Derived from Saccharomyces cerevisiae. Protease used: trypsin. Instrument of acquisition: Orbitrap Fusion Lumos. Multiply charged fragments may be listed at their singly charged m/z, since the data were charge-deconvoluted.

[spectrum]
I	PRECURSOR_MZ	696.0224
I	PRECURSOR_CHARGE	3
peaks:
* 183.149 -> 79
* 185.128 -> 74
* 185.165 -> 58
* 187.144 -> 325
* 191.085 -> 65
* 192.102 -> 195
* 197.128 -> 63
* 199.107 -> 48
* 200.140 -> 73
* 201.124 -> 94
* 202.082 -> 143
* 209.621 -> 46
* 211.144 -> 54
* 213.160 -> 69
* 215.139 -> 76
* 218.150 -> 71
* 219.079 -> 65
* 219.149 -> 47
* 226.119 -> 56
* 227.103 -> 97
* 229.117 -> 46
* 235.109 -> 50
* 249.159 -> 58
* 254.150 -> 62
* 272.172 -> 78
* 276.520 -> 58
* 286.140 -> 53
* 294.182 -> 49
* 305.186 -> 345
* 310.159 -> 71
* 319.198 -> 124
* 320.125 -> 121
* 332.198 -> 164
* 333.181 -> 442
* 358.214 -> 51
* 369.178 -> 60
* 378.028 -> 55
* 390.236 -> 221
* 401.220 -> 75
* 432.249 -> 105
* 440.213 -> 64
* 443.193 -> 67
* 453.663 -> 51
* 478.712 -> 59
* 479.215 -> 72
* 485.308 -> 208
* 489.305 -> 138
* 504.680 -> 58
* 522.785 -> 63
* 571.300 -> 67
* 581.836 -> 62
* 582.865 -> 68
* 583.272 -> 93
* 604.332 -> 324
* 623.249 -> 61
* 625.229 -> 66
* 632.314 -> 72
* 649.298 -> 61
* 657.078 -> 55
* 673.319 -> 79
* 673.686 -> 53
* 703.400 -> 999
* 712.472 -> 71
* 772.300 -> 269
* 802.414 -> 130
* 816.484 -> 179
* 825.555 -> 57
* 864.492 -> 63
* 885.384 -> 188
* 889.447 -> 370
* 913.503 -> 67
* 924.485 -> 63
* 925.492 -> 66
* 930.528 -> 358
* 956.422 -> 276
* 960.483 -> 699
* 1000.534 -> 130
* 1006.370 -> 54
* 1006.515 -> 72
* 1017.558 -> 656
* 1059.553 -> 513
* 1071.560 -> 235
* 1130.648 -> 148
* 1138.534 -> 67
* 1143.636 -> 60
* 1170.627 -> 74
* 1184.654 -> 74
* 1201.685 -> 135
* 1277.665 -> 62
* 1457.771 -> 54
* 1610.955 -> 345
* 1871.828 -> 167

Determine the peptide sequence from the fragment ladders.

The precursor ion (m/z 696.0224, charge 3+) has a neutral mass of 2085.045 Da.

y series (read from the C-terminus; start 19.018, water plus a proton):
y2 218.150: +199.132 = a mass that would fit A + K
y3 319.198: +101.048 = T
y4 390.236: +71.038 = A
y5 489.305: +99.069 = V
y6 604.332: +115.027 = D
y7 703.400: +99.068 = V
y8 816.484: +113.084 = L/I
y9 930.528: +114.044 = N
y10 1017.558: +87.030 = S
y11 1130.648: +113.090 = L/I
y12 1201.685: +71.037 = A
MH+ - last y ion: 884.37 = a gap that this step does not resolve

The b-ion series, read from the N-terminus, with a start of 1.007 (one proton):
b2 219.079: +218.072 = a mass that would fit A + M(+15.99), or M + S
b? 625.229: +406.150 = a gap that this step does not resolve
b? 772.300: +147.071 = F
b? 885.384: +113.084 = L/I
b? 956.422: +71.038 = A

Putting the steps together: (218.072 Da)(406.150 Da)FLALSNLVDVAT(199.132 Da). This is not a full sequence. L = Leu or Ile.

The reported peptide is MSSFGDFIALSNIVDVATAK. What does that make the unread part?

- MS: calculated 218.073, observed 218.072
- SFGD: calculated 406.149, observed 406.150
- AK: calculated 199.132, observed 199.132
The whole peptide comes to 2085.045 Da, against 2085.045 measured.

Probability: 0.99
Peak identities:
y7 703.400
y10 1017.558
y9 930.528
y6 604.332
b9 956.422
b7 772.300
y4 390.236
b8 885.384
y8 816.484
int(FIA) 332.198
y11 1130.648
y5 489.305
y12 1201.685
y10-17 1000.534
y3 319.198
int(FGD) 320.125
y2-17 201.124
y12-17 1184.654
y2-18 200.140
y2 218.150
b11-18 1138.534
y9-17 913.503
b6 625.229
y18-18^2 925.492
b2 219.079
a2 191.085
int(DVA) 286.140